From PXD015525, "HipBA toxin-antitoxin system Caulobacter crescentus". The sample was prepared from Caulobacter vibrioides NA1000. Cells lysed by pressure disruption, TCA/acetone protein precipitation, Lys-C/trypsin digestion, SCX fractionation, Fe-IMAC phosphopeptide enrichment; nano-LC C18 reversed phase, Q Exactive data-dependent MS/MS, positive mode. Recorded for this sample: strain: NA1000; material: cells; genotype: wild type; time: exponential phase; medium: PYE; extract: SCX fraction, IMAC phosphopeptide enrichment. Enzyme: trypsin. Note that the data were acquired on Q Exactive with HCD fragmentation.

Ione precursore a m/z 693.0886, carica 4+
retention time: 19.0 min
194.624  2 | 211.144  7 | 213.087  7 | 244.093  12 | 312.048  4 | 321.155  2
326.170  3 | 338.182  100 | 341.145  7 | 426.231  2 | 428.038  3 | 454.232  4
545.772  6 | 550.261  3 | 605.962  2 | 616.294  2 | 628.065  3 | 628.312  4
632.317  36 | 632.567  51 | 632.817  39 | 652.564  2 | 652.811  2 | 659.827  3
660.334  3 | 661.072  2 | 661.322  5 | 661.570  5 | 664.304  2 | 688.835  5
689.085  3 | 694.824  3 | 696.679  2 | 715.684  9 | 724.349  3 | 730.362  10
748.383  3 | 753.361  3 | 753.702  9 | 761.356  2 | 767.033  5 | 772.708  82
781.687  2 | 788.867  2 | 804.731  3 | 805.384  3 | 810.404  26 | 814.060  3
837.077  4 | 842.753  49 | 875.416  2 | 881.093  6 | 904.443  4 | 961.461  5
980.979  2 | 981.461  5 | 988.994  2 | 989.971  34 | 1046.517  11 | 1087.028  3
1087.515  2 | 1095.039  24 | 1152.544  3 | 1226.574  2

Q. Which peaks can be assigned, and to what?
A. 338.182 [y2+ +YR]; 550.261 [y4+ +PD]; 664.304 [y5+ +N]; 545.772 [y9++]; 659.827 [y11++ +LD]; 724.349 [y12++ +E]; 788.867 [y13++ +E]; 616.294 [y15+++ +NR]; 696.679 [y17+++ +QL]; 715.684 [y18+++ +G]; 753.702 [y19+++ +N]; 772.708 [y20+++ +G]; 810.404 [y21+++ +I]; 842.753 [y22+++ +P]; 632.317 [y22++++]; 881.093 [y23+++ +D]; 661.072 [y23++++]; 244.093 [b3+ +GAD]; 341.145 [b4+ +P]; 454.232 [b5+ +I]; 321.155 [y2-NH3+]; 426.231 [a5+]; 688.835 [precursor-NH3++++]; 211.144 [int PI]; 213.087 [int DP]; 326.170 [int DPI]; 632.567 [y22++++ isotope]; 632.817 [y22++++ 2nd isotope]; 660.334 [y11++ isotope]; 661.322 [y23++++ isotope]; 661.570 [y23++++ 2nd isotope]; 689.085 [precursor-NH3++++ isotope]

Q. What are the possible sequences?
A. GADPIGNGQLNREELDRAQANPDYR - 0.99